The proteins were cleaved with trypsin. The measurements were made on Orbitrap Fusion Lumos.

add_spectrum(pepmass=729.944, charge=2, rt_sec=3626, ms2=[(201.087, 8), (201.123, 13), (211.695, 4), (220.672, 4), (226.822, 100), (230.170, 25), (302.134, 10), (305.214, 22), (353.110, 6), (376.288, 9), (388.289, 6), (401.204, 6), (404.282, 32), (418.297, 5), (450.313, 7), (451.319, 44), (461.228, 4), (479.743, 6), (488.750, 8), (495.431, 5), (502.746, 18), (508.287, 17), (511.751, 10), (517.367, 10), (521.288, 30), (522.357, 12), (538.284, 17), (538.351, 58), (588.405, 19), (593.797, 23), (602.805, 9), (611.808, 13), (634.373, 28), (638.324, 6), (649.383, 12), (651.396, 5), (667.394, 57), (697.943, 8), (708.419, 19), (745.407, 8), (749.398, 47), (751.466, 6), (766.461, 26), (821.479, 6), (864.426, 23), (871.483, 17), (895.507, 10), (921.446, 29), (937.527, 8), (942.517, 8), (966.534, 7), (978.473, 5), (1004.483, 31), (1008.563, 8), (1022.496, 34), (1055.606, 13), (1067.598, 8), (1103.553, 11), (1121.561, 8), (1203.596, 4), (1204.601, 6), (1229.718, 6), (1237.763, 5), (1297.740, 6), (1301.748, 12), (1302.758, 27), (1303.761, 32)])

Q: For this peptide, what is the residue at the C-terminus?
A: It is lysine (K).

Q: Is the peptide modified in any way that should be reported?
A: Yes, it is modified: a TMTpro tag on the N-terminus and a TMTpro tag on K8.

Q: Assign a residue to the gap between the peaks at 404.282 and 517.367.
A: Spacing 113.085 -> leucine or isoleucine (L/I), residue mass 113.084.

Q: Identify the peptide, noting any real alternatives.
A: [TMTpro]-VLAYGEAK[TMTpro]
Match confidence: almost certain

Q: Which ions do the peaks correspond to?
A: 305.214 intact tag | 376.288 a1 | 404.282 b1 | 451.319 y1 | 517.367 b2 | 522.357 y2 | 588.405 b3 | 634.373 y3-NH3 | 651.396 y3 | 708.419 y4 | 751.466 b4 | 871.483 y5 | 937.527 b6 | 942.517 y6 | 1008.563 b7 | 1055.606 y7

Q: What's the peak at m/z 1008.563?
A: The peak at m/z 1008.563 comes from b7, that is, the first 7 residues (VLAYGEA), charge 1+.

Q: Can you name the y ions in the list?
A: y1, y2, y3, y4, y5, y6 and y7.